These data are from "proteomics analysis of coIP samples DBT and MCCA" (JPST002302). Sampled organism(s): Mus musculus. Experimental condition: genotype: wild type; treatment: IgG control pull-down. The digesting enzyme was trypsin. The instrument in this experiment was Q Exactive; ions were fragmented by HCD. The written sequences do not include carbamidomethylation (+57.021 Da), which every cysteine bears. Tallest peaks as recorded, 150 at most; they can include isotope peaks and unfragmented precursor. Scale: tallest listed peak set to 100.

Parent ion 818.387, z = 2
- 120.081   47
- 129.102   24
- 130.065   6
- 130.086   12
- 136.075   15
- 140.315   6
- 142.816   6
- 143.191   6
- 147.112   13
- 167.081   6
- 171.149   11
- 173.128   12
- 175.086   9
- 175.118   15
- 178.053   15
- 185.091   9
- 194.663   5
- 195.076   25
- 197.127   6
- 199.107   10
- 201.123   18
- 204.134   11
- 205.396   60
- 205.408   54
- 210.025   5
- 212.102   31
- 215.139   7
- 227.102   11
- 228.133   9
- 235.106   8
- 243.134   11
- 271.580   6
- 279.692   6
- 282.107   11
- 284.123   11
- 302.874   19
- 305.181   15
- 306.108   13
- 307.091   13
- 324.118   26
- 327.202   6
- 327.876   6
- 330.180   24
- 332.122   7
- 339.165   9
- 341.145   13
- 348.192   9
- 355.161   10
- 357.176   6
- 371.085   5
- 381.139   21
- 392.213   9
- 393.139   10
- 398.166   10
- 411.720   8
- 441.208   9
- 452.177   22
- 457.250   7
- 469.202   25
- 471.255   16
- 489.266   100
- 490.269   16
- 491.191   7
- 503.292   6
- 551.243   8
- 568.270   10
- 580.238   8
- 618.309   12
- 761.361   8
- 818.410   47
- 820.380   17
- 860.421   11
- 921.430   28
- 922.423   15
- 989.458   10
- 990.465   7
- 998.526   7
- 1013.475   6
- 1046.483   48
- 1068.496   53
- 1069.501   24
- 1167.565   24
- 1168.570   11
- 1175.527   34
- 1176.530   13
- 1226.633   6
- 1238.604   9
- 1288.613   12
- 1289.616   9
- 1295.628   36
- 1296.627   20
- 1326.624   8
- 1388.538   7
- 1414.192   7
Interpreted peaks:
y1 +K	147.112
y2 +G	204.134
y3 +T	305.181
y4 +S	392.213
y5 +P	489.266
y6 +E	618.309
y7 +W[Oxidation]	820.380
y8 +T	921.430
y9 +F	1068.496
y10 +V	1167.565
y11 +A	1238.604
y12 +G	1295.628
y14^2 +PE	761.361
b2 +NP	212.102
b3 +E	341.145
b4 +G	398.166
b5 +A	469.202
b6 +V	568.270
y1-18	129.102
y1-17	130.086
y5-18	471.255
b2-17	195.076
b3-17	324.118
b4-17	381.139
b5-17	452.177
b6-17	551.243
a5	441.208
int PS-18	167.081
int PS	185.091
int PE-28	199.107
int PE	227.102
int GAV	228.133
int PEG	284.123
int VFT-18	330.180
int W[Oxidation]E	332.122
int VFT	348.192
int PEGA	355.161
int EGAV	357.176
int FTW[Oxidation]E	580.238
immonium F	120.081
y5 M+1	490.269
y9 M+1	1069.501
y10 M+1	1168.570
y12 M+1	1296.627
Interpretation: NPEGAVFTW[Oxidation]EPSTGK
Certainty: probable, 90%
Modifications: oxidation on W9; Theoretical neutral mass: 1634.7577 Da; Matched intensity: 56%; Bond coverage: 14 of 14; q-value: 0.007; Observed mass: 1634.759 Da